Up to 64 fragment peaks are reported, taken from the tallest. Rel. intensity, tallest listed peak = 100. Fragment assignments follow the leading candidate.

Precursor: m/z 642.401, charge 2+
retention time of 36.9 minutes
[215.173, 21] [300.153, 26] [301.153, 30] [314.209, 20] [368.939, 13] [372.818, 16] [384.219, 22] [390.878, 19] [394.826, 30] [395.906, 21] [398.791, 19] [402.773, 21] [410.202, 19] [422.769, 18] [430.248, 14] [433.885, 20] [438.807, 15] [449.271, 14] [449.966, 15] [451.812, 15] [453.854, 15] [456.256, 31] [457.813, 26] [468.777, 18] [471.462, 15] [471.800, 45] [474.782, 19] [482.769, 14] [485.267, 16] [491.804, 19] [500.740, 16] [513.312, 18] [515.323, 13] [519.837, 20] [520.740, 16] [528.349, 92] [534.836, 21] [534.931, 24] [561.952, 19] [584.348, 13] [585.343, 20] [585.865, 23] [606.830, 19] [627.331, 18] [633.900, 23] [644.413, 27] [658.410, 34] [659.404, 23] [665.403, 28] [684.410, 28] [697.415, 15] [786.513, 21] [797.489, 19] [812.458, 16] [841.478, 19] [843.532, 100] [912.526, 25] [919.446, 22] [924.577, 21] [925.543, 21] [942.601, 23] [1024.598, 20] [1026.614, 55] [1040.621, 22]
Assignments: GKD internal at 301.153, a3+ at 314.209, y9++ at 471.800, y10-NH3++ at 519.837, y10++ at 528.349, y11++ at 585.865, y6+ at 658.410, y7+ at 786.513, b8+ at 812.458, y8+ at 843.532, y9-H2O+ at 924.577, b9+ at 925.543, y9+ at 942.601, b10+ at 1024.598
Sequence: IDLVGKDAIVLK
Chance of being right: 99%
Could also be: none in contention
Modified residues: none
Theoretical neutral mass: 1282.7860 Da
Source protein: Cobaltochelatase subunit CobS (CCNA_03115, A0A0H3CCB1)
Taxon: Caulobacter vibrioides
Order not fixed by the main ion series: D7-A8, L11-K12

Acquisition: The biological source of the sample is Caulobacter vibrioides NA1000. Experimental condition: strain: NA1000; medium: PYE. Protease used: trypsin. Data acquired on timsTOF Pro.